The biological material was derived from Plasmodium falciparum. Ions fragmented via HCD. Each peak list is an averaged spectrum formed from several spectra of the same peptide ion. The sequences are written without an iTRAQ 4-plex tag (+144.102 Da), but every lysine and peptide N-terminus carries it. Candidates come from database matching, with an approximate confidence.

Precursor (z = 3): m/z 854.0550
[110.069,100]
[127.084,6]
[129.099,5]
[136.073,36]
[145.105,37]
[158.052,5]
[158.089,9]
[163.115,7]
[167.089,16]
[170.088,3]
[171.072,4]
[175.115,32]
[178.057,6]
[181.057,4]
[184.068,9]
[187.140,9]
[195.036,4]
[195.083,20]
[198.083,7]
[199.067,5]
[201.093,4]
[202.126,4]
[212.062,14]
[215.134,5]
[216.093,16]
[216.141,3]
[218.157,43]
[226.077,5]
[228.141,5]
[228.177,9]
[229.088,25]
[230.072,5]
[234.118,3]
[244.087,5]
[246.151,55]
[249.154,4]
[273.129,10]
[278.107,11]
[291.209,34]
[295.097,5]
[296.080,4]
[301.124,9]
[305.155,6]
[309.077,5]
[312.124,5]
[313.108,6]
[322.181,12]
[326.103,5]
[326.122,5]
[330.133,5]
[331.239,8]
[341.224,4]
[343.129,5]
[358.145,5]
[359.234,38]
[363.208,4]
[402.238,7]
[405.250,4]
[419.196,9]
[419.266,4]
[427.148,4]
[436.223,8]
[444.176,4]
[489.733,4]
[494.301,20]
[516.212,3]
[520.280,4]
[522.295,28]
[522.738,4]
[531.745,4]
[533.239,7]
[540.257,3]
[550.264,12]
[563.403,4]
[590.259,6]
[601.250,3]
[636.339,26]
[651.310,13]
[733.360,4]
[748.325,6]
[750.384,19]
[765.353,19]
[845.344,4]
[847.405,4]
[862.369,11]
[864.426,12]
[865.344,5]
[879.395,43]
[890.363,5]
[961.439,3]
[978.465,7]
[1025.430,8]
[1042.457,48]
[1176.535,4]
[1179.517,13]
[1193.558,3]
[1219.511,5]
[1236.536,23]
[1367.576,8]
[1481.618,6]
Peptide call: TLYNNNNTNMGHYNNTNNFR - 0.99
Modified residues: only the fixed ones | Molecular formula: C104[13C]3H158N35[15N]O36S | Order taken from the database: none
Assignments: H immonium at 110.069, Y immonium at 136.073, tag ion at 145.105, y1-NH3 at 158.089, GH-CO internal at 167.089, y1 at 175.115, GH internal at 195.083, NT-H2O internal at 198.083, NN-CO internal at 201.093, NT internal at 216.093, a1 at 218.157, NN internal at 229.088, b1 at 246.151, HY-CO internal at 273.129, YN internal at 278.107, HY internal at 301.124, y2-NH3 at 305.155, NNT-H2O internal at 312.124, y2 at 322.181, MGH internal at 326.122, NNT internal at 330.133, a2 at 331.239, b2-H2O at 341.224, NNN internal at 343.129, GHY internal at 358.145, b2 at 359.234, y3-NH3 at 419.196, y3 at 436.223, NNNT internal at 444.176, a3 at 494.301, b3 at 522.295, y4-NH3 at 533.239, y4 at 550.264, y9^2 at 590.259, b4 at 636.339, y5 at 651.310, b5-NH3 at 733.360, y6-NH3 at 748.325, b5 at 750.384, y6 at 765.353, b6-NH3 at 847.405, y7-NH3 at 862.369, b6 at 864.426, y7 at 879.395, b7-NH3 at 961.439, b7 at 978.465, y8-NH3 at 1025.430, y8 at 1042.457, b9-NH3 at 1176.535, y9 at 1179.517, b9 at 1193.558, y10-NH3 at 1219.511, y10 at 1236.536, y11 at 1367.576, y12 at 1481.618